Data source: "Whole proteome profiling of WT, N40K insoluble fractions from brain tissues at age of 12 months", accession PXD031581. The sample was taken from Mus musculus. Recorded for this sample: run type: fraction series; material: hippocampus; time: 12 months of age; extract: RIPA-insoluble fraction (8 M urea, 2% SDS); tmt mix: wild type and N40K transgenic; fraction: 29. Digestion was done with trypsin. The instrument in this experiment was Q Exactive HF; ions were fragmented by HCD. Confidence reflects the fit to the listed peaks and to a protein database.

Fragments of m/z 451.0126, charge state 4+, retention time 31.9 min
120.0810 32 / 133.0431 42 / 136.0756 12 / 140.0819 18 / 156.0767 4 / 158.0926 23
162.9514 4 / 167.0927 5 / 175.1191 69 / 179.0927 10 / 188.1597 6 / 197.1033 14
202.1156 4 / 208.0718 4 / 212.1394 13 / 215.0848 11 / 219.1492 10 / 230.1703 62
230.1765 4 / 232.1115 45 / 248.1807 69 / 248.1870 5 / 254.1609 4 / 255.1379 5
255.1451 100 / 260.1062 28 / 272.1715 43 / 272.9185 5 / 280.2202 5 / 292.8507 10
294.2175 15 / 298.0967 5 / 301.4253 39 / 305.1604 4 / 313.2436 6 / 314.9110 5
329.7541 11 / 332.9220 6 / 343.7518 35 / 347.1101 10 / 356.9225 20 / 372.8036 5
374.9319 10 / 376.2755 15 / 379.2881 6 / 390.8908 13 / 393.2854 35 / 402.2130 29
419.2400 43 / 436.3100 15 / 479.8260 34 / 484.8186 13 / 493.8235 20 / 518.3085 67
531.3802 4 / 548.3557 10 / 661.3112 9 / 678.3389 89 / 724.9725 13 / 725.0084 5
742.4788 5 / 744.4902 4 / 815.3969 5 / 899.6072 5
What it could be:
- [+229.1629]-K[+229.1629]VVNSHC[+57.0215]VFPR (prob. 0.99)
Elemental formula: C75[13C]8H135N21[15N]2O19S; Monoisotopic mass: 1800.0234 Da; Bonds covered: 10 of 10; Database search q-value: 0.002; Observed mass: 1800.021 Da; Specificity: one end was not made by the enzyme
Peak assignments: 175.1191 y(1) +R; 272.1715 y(2) +P; 419.2400 y(3) +F; 518.3085 y(4) +V; 678.3389 y(5) +C[+57.0215]; 815.3969 y(6) +H; 294.2175 b(1)^2 +[+229.1629]-K[+229.1629]; 343.7518 b(2)^2 +V; 393.2854 b(3)^2 +V; 899.6072 b(4) +N; 493.8235 b(5)^2 +S; 158.0926 y(1)-NH3; 254.1609 y(2)-H2O; 255.1451 y(2)-NH3; 402.2130 y(3)-NH3; 661.3112 y(5)-NH3; 484.8186 b(5)-H2O^2; 232.1115 C[+57.0215]V-CO internal; 260.1062 C[+57.0215]V internal; 298.0967 HC[+57.0215] internal; 120.0810 immonium F; 133.0431 immonium C(cam); 230.1703 intact tag